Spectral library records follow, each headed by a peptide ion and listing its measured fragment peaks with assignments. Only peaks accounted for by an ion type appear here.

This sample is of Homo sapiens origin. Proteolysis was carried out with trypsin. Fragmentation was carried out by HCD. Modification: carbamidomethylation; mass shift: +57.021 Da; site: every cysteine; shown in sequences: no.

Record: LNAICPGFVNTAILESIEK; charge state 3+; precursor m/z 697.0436
- [120.0817,10000] Imm-F
- [129.1028,1434] y1-18
- [130.0871,1147] y1-17
- [133.0440,1879] Imm-C(cam)
- [147.1134,2269] y1
- [155.0822,1779] internal PG
- [157.1344,1411] internal AI-28
- [183.1136,1476] internal SI-18
- [185.1292,1138] internal AI
- [198.0883,1298] internal NT-18
- [200.1404,1350] a2
- [201.1243,989] internal SI
- [211.1090,1481] b2-17
- [216.0988,1477] internal NT
- [228.1352,8276] b2
- [258.1454,1626] y2-18
- [274.1226,1039] internal IC
- [276.1573,1993] y2
- [299.1726,9702] b3
- [302.1509,2070] internal PGF
- [312.1552,1116] internal LES-18
- [315.1127,1531] internal CPG
- [330.1670,1282] internal LES
- [384.2638,1194] a4
- [389.2400,954] y3
- [401.2219,1254] internal PGFV
- [412.2570,2017] b4
- [459.2053,1689] internal NAIC
- [462.1816,1013] internal CPGF
- [476.2729,3030] y4
- [515.2609,1102] internal PGFVN
- [572.2885,2720] b5
- [605.3162,3674] y5
- [718.4008,7397] y6
- [726.3644,1936] b7
- [750.4082,1838] y14-18^2+
- [750.9120,1860] y14-18^2+ isotope
- [830.9210,1190] y15-17^2+
- [831.4872,7188] y7
- [873.4340,2133] b8
- [902.5237,4307] y8
- [1003.5736,2288] y9
- [1099.6056,1005] y10-18
- [1100.5938,1135] y10-17
- [1117.6143,3232] y10
Estimated probability: 99%

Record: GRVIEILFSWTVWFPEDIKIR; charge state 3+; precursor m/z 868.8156
- [120.0811,3142] Imm-F
- [159.0918,10000] Imm-W
- [175.1191,2015] y1
- [201.1235,926] internal TV
- [229.1183,2329] internal DI
- [286.1545,770] internal VW
- [342.1311,628] internal PED
- [435.7562,3799] y7^2+
- [508.3007,829] b9^2+
- [509.2910,2127] y8^2+
- [529.3815,2866] y4
- [555.3272,867] b5
- [642.8586,1305] b11-18^2+
- [644.4118,1251] y5
- [651.8619,1202] b11^2+
- [668.4103,1588] b6
- [692.3942,719] b12-18^2+
- [773.4476,1127] y6
- [781.4943,2928] b7
- [794.4358,1387] b13^2+
- [928.5615,2624] b8
- [997.5834,1727] b9-18
- [1015.5942,2967] b9
- [1017.5746,9493] y8
- [1203.6533,8399] y9
- [1284.7114,1964] b11-18
- [1302.7247,3606] b11
- [1373.7987,1083] a12
- [1401.7900,3508] b12
Estimated probability: 99%

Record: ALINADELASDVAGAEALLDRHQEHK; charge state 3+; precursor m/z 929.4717
- [110.0711,5093] Imm-H
- [129.1019,1550] y1-18
- [157.1330,7490] a2
- [185.1276,10000] b2
- [186.0866,2844] internal NA
- [200.1022,6074] internal AGA
- [228.1333,4031] internal IN
- [245.0756,1440] internal DE
- [266.1599,1294] y2-18
- [284.1705,2969] y2
- [298.2106,3406] b3
- [299.1699,2048] internal INA
- [301.1132,1057] internal NAD
- [329.1438,2869] internal AGAE
- [358.1579,1523] internal DEL
- [412.2536,1360] b4
- [414.1955,1041] internal INAD
- [429.1953,1493] internal ADEL
- [430.1552,1761] internal NADE
- [483.2902,1530] b5
- [678.3277,1093] y5
- [727.3569,1392] b7
- [752.3846,1490] y13^2+
- [787.9014,1959] y14^2+
- [834.4295,4082] y6
- [837.4366,4141] y15^2+
- [894.9489,1677] y16^2+
- [938.4650,5625] y17^2+
- [949.4551,1194] y7
- [964.9777,1477] y18-18^2+
- [973.9836,8657] y18^2+
- [1022.0130,1126] y19-17^2+
- [1030.5248,4749] y19^2+
- [1062.5396,1243] y8
- [1086.0428,1802] y20-18^2+
- [1095.0481,3093] y20^2+
- [1144.0526,1759] y21-17^2+
- [1152.5590,5024] y21^2+
- [1175.6251,1025] y9
- [1188.0773,3901] y22^2+
- [1236.5867,1937] y23-17^2+
- [1245.0986,4629] y23^2+
- [1301.6426,1064] y24^2+
- [1375.7043,1104] y11
- [1503.7573,1606] y13
- [1574.7992,1570] y14
Estimated probability: 99%

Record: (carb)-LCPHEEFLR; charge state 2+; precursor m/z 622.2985
- [102.0554,428] Imm-E
- [110.0717,6392] Imm-H
- [112.0872,421] Imm-R-17
- [120.0810,840] Imm-F
- [129.1024,2732] a1
- [133.0432,10000] Imm-C(cam)
- [157.0972,1949] b1
- [158.0925,991] y1-17
- [175.1191,4685] y1
- [207.1240,1371] internal PH-28
- [235.1190,5117] internal PH
- [239.1129,628] internal HE-28
- [249.0982,449] internal HE-18
- [259.0926,385] internal EE
- [267.1086,1209] internal HE
- [271.1763,630] y2-17
- [288.2032,801] y2
- [317.1285,970] b2
- [364.1617,607] internal PHE
- [415.7116,7329] y6^2+
- [435.2719,1655] y3
- [464.2378,2646] y7^2+
- [493.2035,498] internal PHEE
- [543.2211,657] internal HEEF
- [544.2531,399] y8^2+
- [564.3141,3330] y4
- [693.3568,5146] y5
- [753.3563,461] internal PHEEFL
- [830.4153,2949] y6
- [910.4426,408] y7-17
- [927.4689,6753] y7
Estimated probability: 99%

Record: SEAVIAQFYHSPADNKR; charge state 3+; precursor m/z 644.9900
- [110.0720,2437] Imm-H
- [120.0811,930] Imm-F
- [136.0760,4358] Imm-Y
- [143.1180,1118] internal AV-28
- [171.1135,790] internal AV
- [175.1191,3201] y1
- [189.0873,4534] a2
- [217.0821,10000] b2
- [288.1191,8086] b3
- [313.1864,998] internal IAQ
- [359.1929,822] a4
- [387.1872,1137] b4
- [417.2581,1117] y3
- [617.8021,776] y10^2+
- [682.3375,796] b7-17
- [700.3771,3445] y6
- [717.3511,6816] y12^2+
- [765.3796,1008] y13-17^2+
- [773.8883,6221] y13^2+
- [787.4040,3333] y7
- [823.4279,3652] y14^2+
- [823.9261,4080] y14^2+ isotope
- [858.9461,4043] y15^2+
- [859.4462,5298] y15^2+ isotope
- [1087.5343,2224] y9
- [1234.6099,2100] y10
Estimated probability: 99%